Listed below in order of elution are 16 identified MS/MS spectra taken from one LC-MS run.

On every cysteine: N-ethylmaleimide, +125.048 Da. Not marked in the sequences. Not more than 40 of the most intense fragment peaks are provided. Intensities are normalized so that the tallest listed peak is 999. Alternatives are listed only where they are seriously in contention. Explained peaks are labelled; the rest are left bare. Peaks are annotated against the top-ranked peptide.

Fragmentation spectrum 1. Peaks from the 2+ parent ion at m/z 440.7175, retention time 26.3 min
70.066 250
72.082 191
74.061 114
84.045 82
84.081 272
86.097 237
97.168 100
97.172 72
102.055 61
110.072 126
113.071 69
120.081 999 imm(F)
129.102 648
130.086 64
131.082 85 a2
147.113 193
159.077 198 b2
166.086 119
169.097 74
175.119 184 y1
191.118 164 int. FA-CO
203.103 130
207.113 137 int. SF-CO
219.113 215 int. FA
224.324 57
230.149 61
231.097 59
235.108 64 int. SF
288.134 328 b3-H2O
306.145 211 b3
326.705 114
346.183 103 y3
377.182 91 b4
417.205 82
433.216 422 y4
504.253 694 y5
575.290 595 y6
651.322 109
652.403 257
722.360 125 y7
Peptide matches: {"ASFAASGNR": "secure, 99%"}
Modified residues: none; Species: Drosophila melanogaster

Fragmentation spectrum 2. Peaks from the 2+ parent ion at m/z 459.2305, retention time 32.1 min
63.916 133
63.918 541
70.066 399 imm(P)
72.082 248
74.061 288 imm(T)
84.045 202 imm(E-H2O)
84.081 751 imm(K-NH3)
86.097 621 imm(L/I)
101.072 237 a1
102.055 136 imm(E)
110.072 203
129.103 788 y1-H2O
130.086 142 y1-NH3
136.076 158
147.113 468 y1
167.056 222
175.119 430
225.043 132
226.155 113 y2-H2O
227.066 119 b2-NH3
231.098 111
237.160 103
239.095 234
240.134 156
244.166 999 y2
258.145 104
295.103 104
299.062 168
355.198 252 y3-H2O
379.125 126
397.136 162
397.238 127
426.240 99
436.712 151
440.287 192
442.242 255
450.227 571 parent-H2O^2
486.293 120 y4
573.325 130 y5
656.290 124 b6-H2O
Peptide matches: {"QDTSLEPK": "secure, 99%"}
Modified residues: none; Species: Drosophila melanogaster

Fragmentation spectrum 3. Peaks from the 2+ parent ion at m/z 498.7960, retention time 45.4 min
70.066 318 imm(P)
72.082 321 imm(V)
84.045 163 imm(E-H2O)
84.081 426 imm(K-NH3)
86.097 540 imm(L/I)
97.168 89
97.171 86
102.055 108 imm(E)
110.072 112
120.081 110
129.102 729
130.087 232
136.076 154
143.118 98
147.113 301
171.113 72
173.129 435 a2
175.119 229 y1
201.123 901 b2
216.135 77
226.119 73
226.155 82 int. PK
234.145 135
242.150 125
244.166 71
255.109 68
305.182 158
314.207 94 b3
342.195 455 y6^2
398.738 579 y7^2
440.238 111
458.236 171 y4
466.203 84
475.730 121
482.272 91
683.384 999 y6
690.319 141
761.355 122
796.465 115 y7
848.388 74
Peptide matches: {"TVLPKPGER": "probable, 95%"}
Modified residues: none; Species: Drosophila melanogaster

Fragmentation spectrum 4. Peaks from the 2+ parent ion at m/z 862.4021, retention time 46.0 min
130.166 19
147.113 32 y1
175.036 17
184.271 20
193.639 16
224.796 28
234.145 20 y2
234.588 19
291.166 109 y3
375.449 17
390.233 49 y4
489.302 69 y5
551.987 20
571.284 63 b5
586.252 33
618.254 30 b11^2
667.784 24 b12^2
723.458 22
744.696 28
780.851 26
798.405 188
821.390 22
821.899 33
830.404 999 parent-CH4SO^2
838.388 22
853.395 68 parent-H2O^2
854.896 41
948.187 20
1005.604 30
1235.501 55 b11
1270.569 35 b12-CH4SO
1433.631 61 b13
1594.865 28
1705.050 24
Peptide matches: {"VGREEPAM[Oxidation]SM[Oxidation]DVVGSK": "probable, 90%"}
Modified residues: oxidation on M8 and oxidation on M10; Species: Drosophila melanogaster

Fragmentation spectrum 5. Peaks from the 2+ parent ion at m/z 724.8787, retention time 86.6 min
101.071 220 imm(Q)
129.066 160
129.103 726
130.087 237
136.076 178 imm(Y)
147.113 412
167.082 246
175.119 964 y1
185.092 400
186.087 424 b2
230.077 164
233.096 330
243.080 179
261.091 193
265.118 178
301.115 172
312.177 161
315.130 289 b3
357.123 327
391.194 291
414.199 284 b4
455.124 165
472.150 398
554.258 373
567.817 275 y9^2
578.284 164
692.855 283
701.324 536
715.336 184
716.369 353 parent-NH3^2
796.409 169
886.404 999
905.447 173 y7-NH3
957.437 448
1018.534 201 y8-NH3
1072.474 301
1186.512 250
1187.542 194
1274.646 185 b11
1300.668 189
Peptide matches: {"GQEVILEEGRYR": "probable, 90%"}
Modified residues: none

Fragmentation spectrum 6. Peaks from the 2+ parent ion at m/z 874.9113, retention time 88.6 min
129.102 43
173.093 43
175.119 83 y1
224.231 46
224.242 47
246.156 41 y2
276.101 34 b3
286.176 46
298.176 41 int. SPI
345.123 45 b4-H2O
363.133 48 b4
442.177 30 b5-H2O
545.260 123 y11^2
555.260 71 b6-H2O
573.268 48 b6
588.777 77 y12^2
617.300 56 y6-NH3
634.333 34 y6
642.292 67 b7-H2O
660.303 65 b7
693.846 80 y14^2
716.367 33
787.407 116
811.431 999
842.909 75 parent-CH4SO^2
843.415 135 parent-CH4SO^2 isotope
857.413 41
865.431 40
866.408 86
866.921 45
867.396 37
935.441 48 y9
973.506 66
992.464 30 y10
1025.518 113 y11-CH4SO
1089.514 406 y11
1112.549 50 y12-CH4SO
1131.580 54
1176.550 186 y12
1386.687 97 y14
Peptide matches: {"AGM[Oxidation]SPISPGPGM[Oxidation]GPYAAR": "secure, 99%"}
Modified residues: oxidation on M3 and oxidation on M12; Species: Drosophila melanogaster

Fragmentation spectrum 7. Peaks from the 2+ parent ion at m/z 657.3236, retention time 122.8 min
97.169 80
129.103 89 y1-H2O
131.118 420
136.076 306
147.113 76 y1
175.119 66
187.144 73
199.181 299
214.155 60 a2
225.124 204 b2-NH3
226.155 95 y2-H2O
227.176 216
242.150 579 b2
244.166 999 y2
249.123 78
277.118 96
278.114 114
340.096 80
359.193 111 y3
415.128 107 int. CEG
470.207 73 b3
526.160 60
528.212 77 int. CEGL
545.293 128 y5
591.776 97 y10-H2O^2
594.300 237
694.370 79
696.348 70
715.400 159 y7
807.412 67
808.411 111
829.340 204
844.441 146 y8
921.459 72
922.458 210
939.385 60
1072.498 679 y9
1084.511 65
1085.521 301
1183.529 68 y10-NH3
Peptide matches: {"IQCEGLSVDPK": "secure, 99%"}
Modified residues: only the fixed ones; Species: Drosophila melanogaster
Further peaks fit a co-eluting peptide: LLYNNVSNFAR (2+, m/z 655.85): 175.119 -> y1 | 227.176 -> b2 | 594.300 -> y5 | 807.412 -> y7 | 921.459 -> y8 | 1084.511 -> y9

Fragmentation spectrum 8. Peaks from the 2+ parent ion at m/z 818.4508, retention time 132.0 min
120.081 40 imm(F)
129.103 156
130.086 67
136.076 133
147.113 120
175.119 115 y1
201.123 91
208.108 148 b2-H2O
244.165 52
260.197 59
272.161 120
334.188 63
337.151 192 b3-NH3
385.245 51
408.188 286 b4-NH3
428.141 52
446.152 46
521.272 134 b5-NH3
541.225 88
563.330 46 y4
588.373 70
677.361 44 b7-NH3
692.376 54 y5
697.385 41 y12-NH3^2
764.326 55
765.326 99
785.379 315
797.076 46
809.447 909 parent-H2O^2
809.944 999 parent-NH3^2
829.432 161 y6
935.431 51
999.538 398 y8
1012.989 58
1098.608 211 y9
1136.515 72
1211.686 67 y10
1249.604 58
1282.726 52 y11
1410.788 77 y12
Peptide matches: {"QPQALVGIHEQFLR": "secure, 99%"}
Modified residues: none; Species: Drosophila melanogaster

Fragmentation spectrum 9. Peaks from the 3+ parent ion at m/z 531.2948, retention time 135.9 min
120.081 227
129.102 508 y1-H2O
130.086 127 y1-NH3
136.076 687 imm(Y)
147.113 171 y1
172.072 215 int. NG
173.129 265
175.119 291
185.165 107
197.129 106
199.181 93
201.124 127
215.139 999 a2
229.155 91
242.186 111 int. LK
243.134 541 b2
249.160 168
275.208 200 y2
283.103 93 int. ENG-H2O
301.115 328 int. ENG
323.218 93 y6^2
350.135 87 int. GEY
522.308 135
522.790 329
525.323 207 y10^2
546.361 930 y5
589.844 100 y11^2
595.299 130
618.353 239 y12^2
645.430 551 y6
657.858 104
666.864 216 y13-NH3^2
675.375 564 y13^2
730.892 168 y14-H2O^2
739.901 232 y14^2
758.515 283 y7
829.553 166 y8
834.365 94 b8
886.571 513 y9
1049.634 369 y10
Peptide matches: {"LENGEYGALVSALKK": "secure, 99%"}
Modified residues: none

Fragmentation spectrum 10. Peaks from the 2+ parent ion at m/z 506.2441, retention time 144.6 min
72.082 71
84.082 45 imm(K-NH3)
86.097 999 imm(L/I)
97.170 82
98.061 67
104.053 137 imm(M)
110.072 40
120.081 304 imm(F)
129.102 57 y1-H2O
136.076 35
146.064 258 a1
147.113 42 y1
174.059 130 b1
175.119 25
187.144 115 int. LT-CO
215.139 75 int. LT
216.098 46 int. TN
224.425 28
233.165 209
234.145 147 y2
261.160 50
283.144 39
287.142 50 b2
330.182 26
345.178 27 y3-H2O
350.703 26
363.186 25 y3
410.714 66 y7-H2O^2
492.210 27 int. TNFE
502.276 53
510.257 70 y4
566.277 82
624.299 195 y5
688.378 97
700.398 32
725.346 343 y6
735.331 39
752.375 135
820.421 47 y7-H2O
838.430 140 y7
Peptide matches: {"[Acetyl]-MLTNFESK": "secure, 99%"}
Modified residues: acetylation on the N-terminus; Species: Drosophila melanogaster

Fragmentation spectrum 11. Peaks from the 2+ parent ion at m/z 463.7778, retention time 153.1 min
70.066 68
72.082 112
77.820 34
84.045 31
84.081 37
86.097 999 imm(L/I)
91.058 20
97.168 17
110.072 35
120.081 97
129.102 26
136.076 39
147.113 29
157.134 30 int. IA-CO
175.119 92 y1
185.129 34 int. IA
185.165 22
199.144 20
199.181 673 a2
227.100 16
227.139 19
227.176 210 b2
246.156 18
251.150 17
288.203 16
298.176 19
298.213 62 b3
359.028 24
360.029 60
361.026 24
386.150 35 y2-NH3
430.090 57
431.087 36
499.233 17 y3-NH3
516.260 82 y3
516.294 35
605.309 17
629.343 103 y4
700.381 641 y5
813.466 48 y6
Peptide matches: {"LIAILCR": "secure, 98%"}
Modified residues: only the fixed ones

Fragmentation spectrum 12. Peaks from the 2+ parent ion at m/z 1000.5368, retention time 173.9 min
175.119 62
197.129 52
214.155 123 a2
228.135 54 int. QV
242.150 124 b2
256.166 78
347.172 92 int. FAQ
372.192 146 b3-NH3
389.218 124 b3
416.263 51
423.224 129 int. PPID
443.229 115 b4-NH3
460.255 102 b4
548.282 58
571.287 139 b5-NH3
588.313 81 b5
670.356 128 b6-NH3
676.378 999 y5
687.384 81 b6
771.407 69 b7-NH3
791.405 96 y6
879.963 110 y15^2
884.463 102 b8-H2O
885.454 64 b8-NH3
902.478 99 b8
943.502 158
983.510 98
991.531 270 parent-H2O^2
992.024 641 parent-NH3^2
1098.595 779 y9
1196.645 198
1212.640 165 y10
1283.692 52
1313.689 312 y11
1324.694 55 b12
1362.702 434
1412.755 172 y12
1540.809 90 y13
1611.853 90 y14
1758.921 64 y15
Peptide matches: {"QLFAQVTNPPIDPFREK": "secure, 99%"}
Modified residues: none; Species: Drosophila melanogaster

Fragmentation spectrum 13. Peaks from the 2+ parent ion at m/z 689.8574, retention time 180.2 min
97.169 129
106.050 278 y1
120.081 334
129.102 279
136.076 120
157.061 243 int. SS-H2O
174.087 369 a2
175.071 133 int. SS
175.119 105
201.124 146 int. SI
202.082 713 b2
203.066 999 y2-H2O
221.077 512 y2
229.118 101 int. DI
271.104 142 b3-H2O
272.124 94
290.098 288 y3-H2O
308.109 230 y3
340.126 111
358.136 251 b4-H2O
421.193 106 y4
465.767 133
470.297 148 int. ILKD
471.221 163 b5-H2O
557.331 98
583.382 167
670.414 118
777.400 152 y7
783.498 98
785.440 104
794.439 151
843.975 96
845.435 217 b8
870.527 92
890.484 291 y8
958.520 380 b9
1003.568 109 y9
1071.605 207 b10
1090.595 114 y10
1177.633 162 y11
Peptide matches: {"NSSSILKDILSDS": "secure, 99%"}
Modified residues: none; Species: Drosophila melanogaster

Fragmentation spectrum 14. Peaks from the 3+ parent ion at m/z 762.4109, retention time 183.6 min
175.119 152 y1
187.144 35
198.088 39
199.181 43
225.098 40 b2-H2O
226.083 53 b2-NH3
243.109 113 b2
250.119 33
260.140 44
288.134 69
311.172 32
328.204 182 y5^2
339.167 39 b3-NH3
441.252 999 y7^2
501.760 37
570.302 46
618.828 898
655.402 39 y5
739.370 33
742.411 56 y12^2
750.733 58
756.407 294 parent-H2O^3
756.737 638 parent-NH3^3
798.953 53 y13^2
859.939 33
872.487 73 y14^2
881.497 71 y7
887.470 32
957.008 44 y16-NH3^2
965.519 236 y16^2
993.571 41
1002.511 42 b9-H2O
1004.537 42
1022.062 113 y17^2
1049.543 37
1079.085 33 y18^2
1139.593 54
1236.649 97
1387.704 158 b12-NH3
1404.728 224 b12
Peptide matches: {"QNIGEFLFALRDPEPQVRR": "secure, 99%"}
Modified residues: none; Species: Drosophila melanogaster

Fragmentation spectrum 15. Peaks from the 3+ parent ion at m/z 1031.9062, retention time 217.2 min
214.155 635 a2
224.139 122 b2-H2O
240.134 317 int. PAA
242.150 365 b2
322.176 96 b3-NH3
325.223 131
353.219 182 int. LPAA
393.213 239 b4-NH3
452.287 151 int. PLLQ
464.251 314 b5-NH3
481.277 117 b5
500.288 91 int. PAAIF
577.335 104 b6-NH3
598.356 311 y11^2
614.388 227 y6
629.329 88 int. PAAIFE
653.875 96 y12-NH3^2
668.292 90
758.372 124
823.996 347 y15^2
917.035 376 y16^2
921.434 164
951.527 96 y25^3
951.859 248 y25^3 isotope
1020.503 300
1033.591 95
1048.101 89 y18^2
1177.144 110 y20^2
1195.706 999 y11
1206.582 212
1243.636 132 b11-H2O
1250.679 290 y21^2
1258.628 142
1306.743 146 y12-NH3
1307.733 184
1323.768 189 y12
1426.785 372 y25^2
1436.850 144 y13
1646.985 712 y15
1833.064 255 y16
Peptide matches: {"QLPAAIFEEYVWPLLQPELNKPLSGLK": "probable, 90%"}
Modified residues: none

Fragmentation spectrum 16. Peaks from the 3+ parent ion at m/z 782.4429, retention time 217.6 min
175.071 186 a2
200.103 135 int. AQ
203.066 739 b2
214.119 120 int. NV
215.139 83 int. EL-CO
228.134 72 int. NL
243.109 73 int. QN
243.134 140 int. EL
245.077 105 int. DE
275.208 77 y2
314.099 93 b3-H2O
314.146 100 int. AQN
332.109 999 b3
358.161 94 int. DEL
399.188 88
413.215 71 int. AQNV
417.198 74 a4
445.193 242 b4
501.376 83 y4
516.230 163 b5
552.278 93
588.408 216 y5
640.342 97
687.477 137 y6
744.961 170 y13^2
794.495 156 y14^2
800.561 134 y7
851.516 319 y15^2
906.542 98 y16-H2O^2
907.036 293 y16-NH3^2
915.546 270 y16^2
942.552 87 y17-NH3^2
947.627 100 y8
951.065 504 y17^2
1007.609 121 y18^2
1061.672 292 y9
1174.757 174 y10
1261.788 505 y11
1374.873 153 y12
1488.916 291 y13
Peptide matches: {"SDELAQNVNLSINFLVSLLKK": "secure, 99%"}
Modified residues: none; Species: Drosophila melanogaster

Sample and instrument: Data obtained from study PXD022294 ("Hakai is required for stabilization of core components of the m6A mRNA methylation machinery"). The biological source of the sample is Drosophila melanogaster. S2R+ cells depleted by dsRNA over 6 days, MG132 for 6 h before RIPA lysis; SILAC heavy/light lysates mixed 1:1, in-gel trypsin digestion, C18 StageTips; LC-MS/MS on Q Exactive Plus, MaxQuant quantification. Sample details: strain: S2R+; material: cells; genotype: control knockdown (lacZ dsRNA). The peptides result from digestion with trypsin. Tandem mass spectra were obtained on Q Exactive Plus by means of HCD fragmentation.